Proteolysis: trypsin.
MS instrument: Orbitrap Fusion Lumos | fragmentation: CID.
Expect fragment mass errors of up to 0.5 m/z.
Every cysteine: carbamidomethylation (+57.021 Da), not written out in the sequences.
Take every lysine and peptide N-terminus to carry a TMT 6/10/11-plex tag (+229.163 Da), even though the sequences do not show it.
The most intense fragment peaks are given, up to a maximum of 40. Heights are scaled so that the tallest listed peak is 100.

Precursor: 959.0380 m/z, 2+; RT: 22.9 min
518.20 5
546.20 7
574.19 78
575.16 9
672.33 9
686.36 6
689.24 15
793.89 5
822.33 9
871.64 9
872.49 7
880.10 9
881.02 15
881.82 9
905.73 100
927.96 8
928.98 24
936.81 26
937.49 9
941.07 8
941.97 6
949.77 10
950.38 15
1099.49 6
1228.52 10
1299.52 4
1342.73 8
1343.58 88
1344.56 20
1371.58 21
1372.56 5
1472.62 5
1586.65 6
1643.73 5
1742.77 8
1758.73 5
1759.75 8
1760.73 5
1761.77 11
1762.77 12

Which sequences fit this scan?
  TNTPVKEDWNVR | high

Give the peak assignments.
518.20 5 a(3)
546.20 7 b(3)
574.19 78 y(4)
575.16 9 y(4) 13C
672.33 9 b(8) 2+
686.36 6 y(9) 2+
689.24 15 y(5)
793.89 5 y(11) 2+
822.33 9 b(10) 2+
871.64 9 ?
872.49 7 ?
880.10 9 ?
881.02 15 ?
881.82 9 ?
905.73 100 ?
927.96 8 ?
928.98 24 ?
936.81 26 ?
937.49 9 ?
941.07 8 ?
941.97 6 ?
949.77 10 precursor-H2O 2+
950.38 15 ?
1099.49 6 b(6)
1228.52 10 b(7)
1299.52 4 ?
1342.73 8 ?
1343.58 88 b(8)
1344.56 20 b(8) 13C
1371.58 21 y(9)
1372.56 5 y(9) 13C
1472.62 5 y(10)
1586.65 6 y(11)
1643.73 5 b(10)
1742.77 8 b(11)
1758.73 5 ?
1759.75 8 ?
1760.73 5 ?
1761.77 11 ?
1762.77 12 ?